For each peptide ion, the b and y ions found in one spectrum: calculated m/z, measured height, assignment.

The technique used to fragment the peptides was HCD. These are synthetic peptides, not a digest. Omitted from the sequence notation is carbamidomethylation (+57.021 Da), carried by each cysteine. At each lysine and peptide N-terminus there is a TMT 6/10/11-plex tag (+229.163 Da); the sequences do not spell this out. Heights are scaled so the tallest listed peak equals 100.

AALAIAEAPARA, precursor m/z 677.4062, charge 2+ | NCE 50
246.156 9 y2+
301.207 73 b1+
317.193 2 y3+
372.244 81 b2+
414.246 39 y4+
485.328 62 b3+
527.306 1 y11++
556.366 100 b4+
614.326 6 y6+
669.450 37 b5+
685.363 3 y7+
740.487 15 b6+
798.447 6 y8+
869.529 7 b7+
982.568 3 y10+

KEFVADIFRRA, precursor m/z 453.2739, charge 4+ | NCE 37
246.156 5 y2+
275.166 2 y4++
294.218 4 b1++
331.708 100 y5++
358.739 25 b2++
424.741 1 y7++
432.273 37 b3++
474.275 2 y8++
481.807 22 b4++
517.326 14 b5++
522.313 3 b9+++
547.809 4 y9++
549.326 2 y4+
574.347 4 b10+++
574.839 77 b6++
612.330 3 y10++
631.381 2 b7++
662.410 2 y5+
777.437 2 y6+

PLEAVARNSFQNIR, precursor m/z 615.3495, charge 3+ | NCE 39
175.119 100 y1+
288.203 6 y2+
402.246 4 y3+
440.307 7 b2+
483.800 6 b7++
540.822 3 b8++
553.297 2 y9++
569.350 19 b3+
584.338 6 b9++
602.831 1 y10++
638.349 11 y11++
640.387 18 b4+
657.872 5 b10++
677.373 5 y5+
702.871 3 y12++
721.901 8 b11++
739.455 6 b5+
759.413 3 y13++
764.405 5 y6+
778.923 14 b12++
810.492 3 b6+
878.448 7 y7+

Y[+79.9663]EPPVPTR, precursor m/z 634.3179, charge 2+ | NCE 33
175.119 40 y1+
276.167 2 y2+
373.219 88 y3+
472.288 2 y4+
473.200 18 b1+
569.341 6 y5+
602.242 97 b2+
666.393 100 y6+
699.295 13 b3+
795.436 8 y7+
895.416 94 b5+
1093.517 8 b7+

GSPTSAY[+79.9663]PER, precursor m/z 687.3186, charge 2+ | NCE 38
175.119 100 y1+
287.192 25 b1+
304.162 6 y2+
374.224 64 b2+
401.214 39 y3+
572.324 14 b4+
644.244 7 y4+
659.356 24 b5+
715.281 9 y5+
730.393 54 b6+
802.313 15 y6+
903.361 9 y7+
973.423 42 b7+
1000.414 38 y8+
1087.446 5 y9+
1199.518 30 b9+

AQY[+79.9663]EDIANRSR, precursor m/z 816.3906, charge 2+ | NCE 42
175.119 41 y1+
262.151 39 y2+
301.207 100 b1+
358.712 4 y6++
418.252 10 y3+
429.266 68 b2+
532.295 5 y4+
603.332 8 y5+
672.296 15 b3+
685.819 5 b9++
716.416 40 y6+
801.338 17 b4+
831.443 6 y7+
916.365 84 b5+
1029.449 10 b6+
1100.486 5 b7+
1214.529 5 b8+